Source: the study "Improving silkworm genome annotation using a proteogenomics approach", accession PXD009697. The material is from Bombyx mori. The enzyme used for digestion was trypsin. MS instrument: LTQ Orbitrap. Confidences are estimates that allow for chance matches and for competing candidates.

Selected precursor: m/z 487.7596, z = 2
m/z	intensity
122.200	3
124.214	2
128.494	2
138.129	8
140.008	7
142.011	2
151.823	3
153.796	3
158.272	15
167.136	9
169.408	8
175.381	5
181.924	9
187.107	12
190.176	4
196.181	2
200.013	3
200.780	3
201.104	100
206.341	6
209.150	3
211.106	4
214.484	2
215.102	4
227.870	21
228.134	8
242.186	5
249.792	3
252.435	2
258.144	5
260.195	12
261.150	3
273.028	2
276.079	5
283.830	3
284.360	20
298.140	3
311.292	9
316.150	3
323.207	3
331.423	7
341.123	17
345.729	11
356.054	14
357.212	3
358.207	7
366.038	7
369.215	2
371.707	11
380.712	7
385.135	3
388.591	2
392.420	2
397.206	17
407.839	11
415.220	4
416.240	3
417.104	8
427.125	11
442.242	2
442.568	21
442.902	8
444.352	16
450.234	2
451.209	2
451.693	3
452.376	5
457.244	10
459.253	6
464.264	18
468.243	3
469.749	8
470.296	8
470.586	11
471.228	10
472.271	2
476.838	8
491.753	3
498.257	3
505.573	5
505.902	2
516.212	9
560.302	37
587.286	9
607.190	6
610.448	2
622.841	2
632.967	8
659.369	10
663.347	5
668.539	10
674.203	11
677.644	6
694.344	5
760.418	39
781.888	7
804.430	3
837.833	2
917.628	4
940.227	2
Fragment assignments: 760.418 is y8, 560.302 is y6, 397.206 is b4-H2O, 187.107 is a2, 371.707 is y8-H2O²⁺, 659.369 is y7, 358.207 is y4, 380.712 is y8²⁺, 459.253 is y5, 215.102 is b2, 415.220 is b4, 316.150 is b3, 298.140 is b3-H2O, 498.257 is b5-H2O
Assignment: N[+0.9840]VTVTTPGGK (0.99)
Modified residues: deamidation on N1
Theoretical neutral mass: 973.5080 Da
Error: -3.5 ppm
Matched intensity: 20%
Cleavages seen: 5 of 9
Taxon: Bombyx mori
Neutral mass: 973.505 Da